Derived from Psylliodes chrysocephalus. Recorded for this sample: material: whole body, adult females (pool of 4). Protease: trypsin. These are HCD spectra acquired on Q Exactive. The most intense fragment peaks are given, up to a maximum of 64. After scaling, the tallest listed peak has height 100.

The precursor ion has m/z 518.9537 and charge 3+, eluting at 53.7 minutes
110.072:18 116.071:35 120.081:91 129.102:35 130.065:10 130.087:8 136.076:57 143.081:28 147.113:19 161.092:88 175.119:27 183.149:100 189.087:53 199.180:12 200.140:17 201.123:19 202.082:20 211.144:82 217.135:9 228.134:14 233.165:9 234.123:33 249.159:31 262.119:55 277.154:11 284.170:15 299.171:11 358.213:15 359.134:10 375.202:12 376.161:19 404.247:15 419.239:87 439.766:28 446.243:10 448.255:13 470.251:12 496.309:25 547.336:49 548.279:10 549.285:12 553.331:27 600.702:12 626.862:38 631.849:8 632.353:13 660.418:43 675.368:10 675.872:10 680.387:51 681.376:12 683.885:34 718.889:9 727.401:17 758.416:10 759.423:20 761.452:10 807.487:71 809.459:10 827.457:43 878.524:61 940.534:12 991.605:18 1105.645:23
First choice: TSNFNLAFIKPFR - 0.99
Mods: none | Bond coverage: 11 of 12 | From protein: POTRA domain-containing protein (PSYICH_LOCUS14960, A0A9P0DDY3) | Neutral mass: 1553.839 Da | Stretches of unproven order: P11-F12
Annotation: 175.119 (y1), 419.239 (y3), 547.336 (y4), 660.418 (y5), 807.487 (y6), 404.247 (y6^2), 878.524 (y7), 439.766 (y7^2), 991.605 (y8), 496.309 (y8^2), 1105.645 (y9), 553.331 (y9^2), 626.862 (y10^2), 683.885 (y11^2), 727.401 (y12^2), 189.087 (b2), 675.368 (y11-NH3^2), 718.889 (y12-NH3^2), 161.092 (a2), 200.140 (NL-CO internal), 202.082 (SN internal), 228.134 (NL internal), 234.123 (NF-CO internal), 262.119 (NF internal), 299.171 (NLA internal), 375.202 (FNL internal), 376.161 (NFN internal), 446.243 (FNLA internal), 120.081 (imm F), 675.872 (y11-NH3^2 isotope)